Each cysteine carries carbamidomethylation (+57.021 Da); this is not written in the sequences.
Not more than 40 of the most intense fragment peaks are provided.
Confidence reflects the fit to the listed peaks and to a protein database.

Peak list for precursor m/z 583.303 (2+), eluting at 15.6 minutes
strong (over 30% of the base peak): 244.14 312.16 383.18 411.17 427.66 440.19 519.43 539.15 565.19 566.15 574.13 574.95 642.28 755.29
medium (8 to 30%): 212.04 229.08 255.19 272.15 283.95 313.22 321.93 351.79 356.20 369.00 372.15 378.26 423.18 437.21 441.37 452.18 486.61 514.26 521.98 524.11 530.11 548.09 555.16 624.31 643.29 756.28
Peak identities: 440.19 [y3 +HRK], 555.16 [y4 +D], 642.28 [y5 +S], 321.93 [y5(2+)], 755.29 [y6 +I], 378.26 [y6(2+)], 427.66 [y7(2+) +V], 312.16 [b3 +(pyro)-QAE], 411.17 [b4 +V], 524.11 [b5 +I], 624.31 [y5-H2O], 283.95 [a3], 574.13 [precursor-H2O(2+)], 441.37 [y3+i], 643.29 [y5+i], 756.28 [y6+i]
Proposed peptide: (pyro)-QAEVISDHRK [99%]
Modifications: cyclisation to pyroglutamate on the N-terminus | Molecular formula: C49H80N16O17 | Calculated monoisotopic mass: 1164.5887 Da | Backbone bonds with an ion: 5 of 9 | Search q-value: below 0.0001 | Source protein: Transcriptional repressor SdpR (sdpR, O32242) | Protein positions: 50-59 | Protein's organism: Bacillus subtilis | Observed mass: 1164.591 Da | Order not shown by the fragments: Q1-E3, H8-K10

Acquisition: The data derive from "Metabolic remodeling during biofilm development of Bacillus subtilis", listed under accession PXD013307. The sample was taken from Bacillus subtilis subsp. subtilis NCIB 3610 = ATCC 6051 = DSM 10. The sample: strain: NCIB 3610; material: pellicle biofilm cells; time: 32 h. Protease used: trypsin. The data were collected using HCD fragmentation. MS2 resolution: low (0.5 m/z tolerance).